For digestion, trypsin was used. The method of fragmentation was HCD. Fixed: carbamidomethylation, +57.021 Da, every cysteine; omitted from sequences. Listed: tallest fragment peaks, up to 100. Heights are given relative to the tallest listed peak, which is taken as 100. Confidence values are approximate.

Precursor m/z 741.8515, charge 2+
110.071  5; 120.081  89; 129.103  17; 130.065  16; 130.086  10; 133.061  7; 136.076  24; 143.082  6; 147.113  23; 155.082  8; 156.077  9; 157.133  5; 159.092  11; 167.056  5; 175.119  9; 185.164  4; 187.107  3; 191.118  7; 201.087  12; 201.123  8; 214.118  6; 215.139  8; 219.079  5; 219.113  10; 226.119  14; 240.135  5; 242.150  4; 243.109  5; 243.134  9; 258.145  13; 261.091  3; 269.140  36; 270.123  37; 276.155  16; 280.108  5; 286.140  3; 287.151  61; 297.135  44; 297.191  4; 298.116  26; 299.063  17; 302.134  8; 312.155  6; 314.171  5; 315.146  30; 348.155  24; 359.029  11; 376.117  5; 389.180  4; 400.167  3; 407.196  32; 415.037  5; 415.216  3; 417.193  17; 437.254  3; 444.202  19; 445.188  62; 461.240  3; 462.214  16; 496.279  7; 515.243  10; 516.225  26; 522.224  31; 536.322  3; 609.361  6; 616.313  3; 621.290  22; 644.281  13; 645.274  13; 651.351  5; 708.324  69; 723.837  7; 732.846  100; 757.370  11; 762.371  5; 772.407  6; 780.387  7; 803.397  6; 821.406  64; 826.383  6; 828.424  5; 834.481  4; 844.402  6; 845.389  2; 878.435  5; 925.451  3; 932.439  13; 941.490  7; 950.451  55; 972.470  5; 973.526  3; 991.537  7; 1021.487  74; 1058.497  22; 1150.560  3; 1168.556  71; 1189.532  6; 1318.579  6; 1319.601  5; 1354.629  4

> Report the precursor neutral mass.
By the relation M = (m/z − 1.00728) × 2, M is 1481.688 Da.

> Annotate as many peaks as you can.
120.081,Imm-F
129.103,y1-18
130.086,y1-17
147.113,y1
159.092,Imm-W
187.107,SV internal
191.118,FA-28 internal
201.087,AE internal
201.123,LS internal
215.139,EL-28 internal
219.113,FA internal
243.134,EL internal
258.145,y2-18
261.091,ME internal
276.155,y2
287.151,a2
297.135,b2-18
298.116,b2-17
302.134,SVD internal
314.171,AEL internal
315.146,b2
348.155,FAE internal
376.117,DME internal
407.196,y3
415.216,LSVD internal
444.202,b3-18
445.188,b3-17
461.240,FAEL internal
462.214,b3
515.243,b4-18
516.225,b4-17
522.224,y4
621.290,y5
644.281,b5-18
645.274,b5-17
708.324,y6
732.846,prec-18^2
757.370,b6-18
803.397,y7-18
821.406,y7
844.402,b7-18
845.389,b7-17
932.439,y8-18
950.451,y8
1021.487,y9
1058.497,b9-18
1168.556,y10
1189.532,b10-18
1318.579,b11-18
1354.629,y11

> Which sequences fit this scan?
QWFAELSVDMEK
Match probability: 0.99
Lower-ranked matches: none close

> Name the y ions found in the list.
y1, y2, y3, y4, y5, y6, y7, y8, y9, y10 and y11.

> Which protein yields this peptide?
Cyclin-C (CCNC, P24863), residues 215 to 226.

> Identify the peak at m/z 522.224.
What appears at m/z 522.224 is y4, namely the last 4 residues (DMEK), charge 1+.